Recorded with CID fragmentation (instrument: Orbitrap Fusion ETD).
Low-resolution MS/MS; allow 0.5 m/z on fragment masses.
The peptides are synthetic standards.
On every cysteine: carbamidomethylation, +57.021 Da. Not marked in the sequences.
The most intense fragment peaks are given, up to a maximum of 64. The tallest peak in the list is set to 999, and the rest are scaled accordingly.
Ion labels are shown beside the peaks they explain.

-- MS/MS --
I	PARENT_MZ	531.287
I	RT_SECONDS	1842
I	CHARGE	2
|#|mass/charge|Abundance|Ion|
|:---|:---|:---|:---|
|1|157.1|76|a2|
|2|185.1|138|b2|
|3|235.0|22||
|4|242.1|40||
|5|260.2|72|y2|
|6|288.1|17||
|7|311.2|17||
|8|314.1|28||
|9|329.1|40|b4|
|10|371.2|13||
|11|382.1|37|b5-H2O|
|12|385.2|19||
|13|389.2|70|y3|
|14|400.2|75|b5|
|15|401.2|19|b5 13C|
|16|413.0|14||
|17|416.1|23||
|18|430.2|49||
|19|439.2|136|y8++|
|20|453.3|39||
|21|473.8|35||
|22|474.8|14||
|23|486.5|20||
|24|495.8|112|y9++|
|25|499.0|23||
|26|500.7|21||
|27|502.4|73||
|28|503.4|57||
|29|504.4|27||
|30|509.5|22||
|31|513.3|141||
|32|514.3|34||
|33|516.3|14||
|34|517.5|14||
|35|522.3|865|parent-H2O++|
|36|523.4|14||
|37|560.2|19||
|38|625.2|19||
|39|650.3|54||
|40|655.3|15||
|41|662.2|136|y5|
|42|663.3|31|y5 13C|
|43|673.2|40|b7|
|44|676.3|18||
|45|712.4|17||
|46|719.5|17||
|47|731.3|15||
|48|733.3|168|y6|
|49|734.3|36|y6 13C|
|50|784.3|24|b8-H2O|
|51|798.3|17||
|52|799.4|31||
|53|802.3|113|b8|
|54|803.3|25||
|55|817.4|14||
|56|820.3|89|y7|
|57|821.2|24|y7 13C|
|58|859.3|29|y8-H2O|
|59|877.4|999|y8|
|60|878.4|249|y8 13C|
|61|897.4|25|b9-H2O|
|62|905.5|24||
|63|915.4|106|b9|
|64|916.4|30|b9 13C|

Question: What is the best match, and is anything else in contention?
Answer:
- ALGSACIEIK	0.99

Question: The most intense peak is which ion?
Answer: That peak, m/z 877.4, is y8: the last 8 residues (GSACIEIK), charge 1+.